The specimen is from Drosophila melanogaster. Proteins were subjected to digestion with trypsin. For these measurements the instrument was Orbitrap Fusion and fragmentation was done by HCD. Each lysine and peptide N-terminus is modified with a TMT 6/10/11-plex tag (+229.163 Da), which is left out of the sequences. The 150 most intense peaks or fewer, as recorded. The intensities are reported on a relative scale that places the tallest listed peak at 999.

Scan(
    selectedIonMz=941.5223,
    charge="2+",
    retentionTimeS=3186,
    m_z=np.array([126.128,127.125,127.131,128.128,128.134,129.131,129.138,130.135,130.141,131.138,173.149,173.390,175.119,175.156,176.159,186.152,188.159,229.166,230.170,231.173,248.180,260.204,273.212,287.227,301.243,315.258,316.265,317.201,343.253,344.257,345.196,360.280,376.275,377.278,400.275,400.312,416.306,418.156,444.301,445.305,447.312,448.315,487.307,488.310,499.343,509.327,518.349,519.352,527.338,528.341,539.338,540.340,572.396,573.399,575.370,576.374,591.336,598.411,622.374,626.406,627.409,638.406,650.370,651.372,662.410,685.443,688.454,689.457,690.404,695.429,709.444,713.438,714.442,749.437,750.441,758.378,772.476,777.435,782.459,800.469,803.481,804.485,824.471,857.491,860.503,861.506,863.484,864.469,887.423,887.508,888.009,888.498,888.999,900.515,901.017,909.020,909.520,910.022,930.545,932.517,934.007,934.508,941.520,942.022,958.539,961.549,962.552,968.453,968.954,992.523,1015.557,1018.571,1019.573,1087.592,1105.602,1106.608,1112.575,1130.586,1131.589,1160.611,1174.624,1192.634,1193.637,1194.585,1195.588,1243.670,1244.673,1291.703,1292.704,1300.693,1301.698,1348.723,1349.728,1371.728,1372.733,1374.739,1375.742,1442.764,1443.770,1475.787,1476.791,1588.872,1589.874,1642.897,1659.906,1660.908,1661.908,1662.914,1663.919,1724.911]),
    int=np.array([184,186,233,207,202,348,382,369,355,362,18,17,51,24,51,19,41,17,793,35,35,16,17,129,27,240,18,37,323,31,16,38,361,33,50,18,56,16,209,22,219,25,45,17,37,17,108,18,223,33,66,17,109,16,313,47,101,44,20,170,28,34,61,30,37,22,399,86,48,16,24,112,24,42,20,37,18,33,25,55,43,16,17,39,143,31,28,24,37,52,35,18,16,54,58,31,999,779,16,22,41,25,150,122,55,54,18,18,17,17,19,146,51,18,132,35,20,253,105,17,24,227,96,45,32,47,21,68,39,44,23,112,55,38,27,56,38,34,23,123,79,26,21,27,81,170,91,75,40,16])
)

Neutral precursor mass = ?
1881.030 Da, from (m/z − 1.00728) × 2.

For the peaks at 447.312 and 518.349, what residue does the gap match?
Difference 71.037, in line with alanine (A) (residue mass 71.037).

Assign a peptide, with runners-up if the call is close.
ITM[+15.9949]VSSGTGDIGAAK [99%]

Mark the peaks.
y1 (376.275); y2 (447.312); y3 (518.349); y4 (575.370); y5 (688.454); y6 (803.481); y7 (860.503); y8 (961.549); y9 (1018.571); y10 (1105.602); y11 (1192.634); y12 (1291.703); b1 (343.253); b2 (444.301); b3 (591.336); b4 (690.404); b5 (777.435); b6 (864.469); b10 (1194.585); y10-H2O (1087.592); y11-H2O (1174.624); y13-CH4SO (1374.739); y14-CH4SO (1475.787); b3-CH4SO (527.338); b4-CH4SO (626.406); b5-CH4SO (713.438); b6-CH4SO (800.469); b7-CH4SO (857.491); b8-CH4SO (958.539); b9-CH4SO (1015.557); b10-CH4SO (1130.586); b11-CH4SO (1243.670); b12-CH4SO (1300.693); b13-CH4SO (1371.728); b14-CH4SO (1442.764); a1 (315.258); a2 (416.306); a4 (662.410); a5 (749.437); precursor-CH4SO(2+) (909.520); precursor-H2O(2+) (932.517); precursor(2+) (941.520); tag ion (230.170); reporter (126.128); reporter (127.125); reporter (127.131); reporter (128.128); reporter (128.134); reporter (129.131); reporter (129.138); reporter (130.135); reporter (130.141); reporter (131.138); tag ion M+1 (231.173); a1 M+1 (316.265); b1 M+1 (344.257); y1 M+1 (377.278); b2 M+1 (445.305); y2 M+1 (448.315); y3 M+1 (519.352); b3-CH4SO M+1 (528.341); y4 M+1 (576.374); b4-CH4SO M+1 (627.409); y5 M+1 (689.457); b5-CH4SO M+1 (714.442); a5 M+1 (750.441); y6 M+1 (804.485); y7 M+1 (861.506); precursor-CH4SO(2+) M+1 (910.022); precursor(2+) M+1 (942.022); y8 M+1 (962.552); y9 M+1 (1019.573); y10 M+1 (1106.608); b10-CH4SO M+1 (1131.589); y11 M+1 (1193.637); b10 M+1 (1195.588); b11-CH4SO M+1 (1244.673); y12 M+1 (1292.704); b12-CH4SO M+1 (1301.698); b13-CH4SO M+1 (1372.733); y13-CH4SO M+1 (1375.742); b14-CH4SO M+1 (1443.770); y14-CH4SO M+1 (1476.791)